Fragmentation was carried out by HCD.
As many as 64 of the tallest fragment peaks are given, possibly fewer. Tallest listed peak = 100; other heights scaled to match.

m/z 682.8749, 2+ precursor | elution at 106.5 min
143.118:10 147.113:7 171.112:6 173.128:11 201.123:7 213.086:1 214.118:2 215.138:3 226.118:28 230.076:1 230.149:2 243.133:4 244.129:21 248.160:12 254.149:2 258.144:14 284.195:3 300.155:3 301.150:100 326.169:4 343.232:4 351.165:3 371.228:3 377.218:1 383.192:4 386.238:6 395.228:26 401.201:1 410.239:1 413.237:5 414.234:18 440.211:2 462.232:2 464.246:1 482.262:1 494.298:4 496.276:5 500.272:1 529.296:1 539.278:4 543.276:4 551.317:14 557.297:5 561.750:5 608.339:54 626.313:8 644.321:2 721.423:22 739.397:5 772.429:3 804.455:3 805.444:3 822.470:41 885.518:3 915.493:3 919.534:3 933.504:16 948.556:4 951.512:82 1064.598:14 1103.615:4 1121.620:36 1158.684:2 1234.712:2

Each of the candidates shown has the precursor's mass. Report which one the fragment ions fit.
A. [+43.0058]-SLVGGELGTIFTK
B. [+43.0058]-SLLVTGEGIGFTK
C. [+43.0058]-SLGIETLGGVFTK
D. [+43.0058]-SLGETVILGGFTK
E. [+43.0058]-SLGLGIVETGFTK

C, [+43.0058]-SLGIETLGGVFTK. Compare the matched b and y ions: 6 for A, 6 for B, 17 for C, 8 for D and 10 for E.

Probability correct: 0.99
Marked peaks: 301.150 is b3, 951.512 is y9, 608.339 is y6, 822.470 is y8, 1121.620 is y11, 226.118 is b2-H2O, 395.228 is y3, 721.423 is y7, 244.129 is b2, 414.234 is b4, 933.504 is y9-H2O, 551.317 is y5, 1064.598 is y10, 248.160 is y2, 143.118 is int. LG-CO, 626.313 is b6-H2O, 147.113 is y1, 171.112 is int. LG, 386.238 is a4, 739.397 is b7-H2O, 413.237 is int. LGIE, 1103.615 is y11-H2O, 494.298 is y4, 543.276 is b5, 243.133 is int. IE, 805.444 is y8-NH3, 804.455 is y8-H2O, 215.138 is int. TL, 300.155 is int. GIE, 284.195 is int. LGI, 644.321 is b6, 214.118 is int. GGV, 1234.712 is y12, 230.149 is y2-H2O, 401.201 is int. GIET, 377.218 is y3-H2O